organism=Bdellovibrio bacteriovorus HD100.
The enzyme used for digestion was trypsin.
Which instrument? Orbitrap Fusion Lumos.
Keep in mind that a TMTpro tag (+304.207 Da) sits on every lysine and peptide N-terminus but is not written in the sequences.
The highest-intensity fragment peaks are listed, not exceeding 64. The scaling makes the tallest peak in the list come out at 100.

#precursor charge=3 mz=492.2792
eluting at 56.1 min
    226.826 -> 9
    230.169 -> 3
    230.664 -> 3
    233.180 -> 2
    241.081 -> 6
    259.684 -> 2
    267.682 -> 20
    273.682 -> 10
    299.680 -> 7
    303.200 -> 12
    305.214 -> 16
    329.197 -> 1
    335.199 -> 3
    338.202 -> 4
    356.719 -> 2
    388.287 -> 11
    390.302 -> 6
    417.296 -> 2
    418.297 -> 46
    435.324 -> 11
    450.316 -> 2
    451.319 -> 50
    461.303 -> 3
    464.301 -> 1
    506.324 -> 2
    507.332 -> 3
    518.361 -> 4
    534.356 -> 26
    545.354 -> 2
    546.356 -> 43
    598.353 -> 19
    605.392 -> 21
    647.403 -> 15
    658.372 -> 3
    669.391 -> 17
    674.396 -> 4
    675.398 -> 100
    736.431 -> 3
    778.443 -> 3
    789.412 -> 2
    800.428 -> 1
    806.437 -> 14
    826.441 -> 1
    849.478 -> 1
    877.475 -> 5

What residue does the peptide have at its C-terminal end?
Lysine, i.e. K.

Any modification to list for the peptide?
Modified: yes (oxidation on M6).

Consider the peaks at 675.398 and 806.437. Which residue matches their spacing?
A difference of 131.039 is observed; it matches methionine (M), residue mass 131.040.

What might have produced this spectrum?
LQEMAM(+15.99)K
Estimated confidence: almost certain

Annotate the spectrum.
mz,ion
675.398,b3
451.319,y1
418.297,b1
546.356,b2
534.356,y2-CH4SO
605.392,y3-CH4SO
267.682,y2-CH4SO^2+
598.353,y2
669.391,y3
305.214,intact tag
647.403,a3
806.437,b4
303.200,y3-CH4SO^2+
299.680,y2^2+
390.302,a1
877.475,b5
518.361,a2
658.372,b3-NH3
335.199,y3^2+
736.431,y4-CH4SO
778.443,a4
789.412,b4-NH3
800.428,y4
849.478,a5

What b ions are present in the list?
b1, b2, b3, b4 and b5.